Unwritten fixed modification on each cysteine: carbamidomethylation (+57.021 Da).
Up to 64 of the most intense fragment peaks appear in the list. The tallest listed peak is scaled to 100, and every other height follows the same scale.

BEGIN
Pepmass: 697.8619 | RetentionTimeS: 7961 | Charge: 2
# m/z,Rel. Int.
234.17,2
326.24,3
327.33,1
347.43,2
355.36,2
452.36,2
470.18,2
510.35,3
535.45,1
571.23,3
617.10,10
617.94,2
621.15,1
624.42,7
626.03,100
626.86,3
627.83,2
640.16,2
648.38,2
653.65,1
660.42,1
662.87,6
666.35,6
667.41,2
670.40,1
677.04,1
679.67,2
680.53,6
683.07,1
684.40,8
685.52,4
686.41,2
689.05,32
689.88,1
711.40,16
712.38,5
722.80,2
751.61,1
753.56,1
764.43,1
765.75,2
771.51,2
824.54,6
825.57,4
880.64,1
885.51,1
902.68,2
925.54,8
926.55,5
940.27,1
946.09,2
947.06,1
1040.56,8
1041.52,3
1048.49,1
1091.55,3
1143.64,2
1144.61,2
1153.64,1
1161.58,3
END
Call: GSPLDTLSNYLSK, probability 65%; or GSPIDTLSNYLSK, probability 30%
These differ only by I and L, which have the same mass.
Fragment ions, taking the likeliest candidate: y2 +SK 234.17; y4 +YL 510.35; y5 +N 624.42; y6 +S 711.40; y7 +L 824.54; y8 +T 925.54; y9 +D 1040.56; y11²⁺ +PL 626.03; b5 470.18; b6 +T 571.23; b7 +L 684.40; b8 +S 771.51; b9 +N 885.51; b11 +YL 1161.58; y11-H2O²⁺ 617.10; b7-H2O 666.35; b11-NH3 1144.61; precursor-H2O²⁺ 689.05; b7-H2O M+1 667.41; b7 M+1 685.52; y6 M+1 712.38; y7 M+1 825.57; y8 M+1 926.55; y9 M+1 1041.52

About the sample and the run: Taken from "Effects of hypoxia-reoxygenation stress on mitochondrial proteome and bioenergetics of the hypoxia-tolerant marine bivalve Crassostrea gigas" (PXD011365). Derived from Magallana gigas. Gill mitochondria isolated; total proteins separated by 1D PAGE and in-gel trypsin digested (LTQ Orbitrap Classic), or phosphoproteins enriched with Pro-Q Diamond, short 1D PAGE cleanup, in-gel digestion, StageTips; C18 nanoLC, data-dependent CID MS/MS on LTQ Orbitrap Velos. Experimental condition: material: gill mitochondria; extract: phosphoprotein-enriched mitochondrial proteins. Digestion enzyme: trypsin. The technique used to fragment the peptides was CID. Fragments were measured at unit resolution, so match them within 0.5 m/z.